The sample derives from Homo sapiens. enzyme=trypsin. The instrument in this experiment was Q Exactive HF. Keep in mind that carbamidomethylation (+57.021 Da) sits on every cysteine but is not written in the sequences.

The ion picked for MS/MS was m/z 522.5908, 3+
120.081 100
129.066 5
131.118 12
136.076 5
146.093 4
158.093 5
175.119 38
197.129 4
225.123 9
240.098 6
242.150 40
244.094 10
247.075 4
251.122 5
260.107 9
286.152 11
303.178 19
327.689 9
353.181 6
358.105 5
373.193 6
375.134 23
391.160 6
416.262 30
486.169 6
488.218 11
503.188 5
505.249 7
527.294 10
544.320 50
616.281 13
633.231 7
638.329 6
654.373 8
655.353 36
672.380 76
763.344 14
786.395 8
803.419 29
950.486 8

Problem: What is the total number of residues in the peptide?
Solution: Peptide length = 12 residues.

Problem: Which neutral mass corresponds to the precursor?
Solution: Mass (neutral) 1564.751 Da, computed as (m/z − 1.00728) × 3.

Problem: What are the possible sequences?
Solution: IQMDQFMQQLQR
Est. probability: 0.99

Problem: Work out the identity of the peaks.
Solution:
Imm-F 120.081
y1-NH3+ 158.093
y1+ 175.119
b2-NH3+ 225.123
b2+ 242.150
DQ internal 244.094
MD internal 247.075
QM internal 260.107
y2-NH3+ 286.152
y2+ 303.178
b3+ 373.193
QMD internal 375.134
DQF internal 391.160
y3+ 416.262
b4+ 488.218
y4-NH3+ 527.294
y4+ 544.320
b5+ 616.281
y5-NH3+ 655.353
y5+ 672.380
b6+ 763.344
y6-NH3+ 786.395
y6+ 803.419
y7+ 950.486

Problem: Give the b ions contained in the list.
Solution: b2, b3, b4, b5 and b6.

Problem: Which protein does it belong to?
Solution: Laminin subunit gamma-2 (LAMC2, Q13753), residues 618 to 629.

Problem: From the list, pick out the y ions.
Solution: y1, y2, y3, y4, y5, y6 and y7.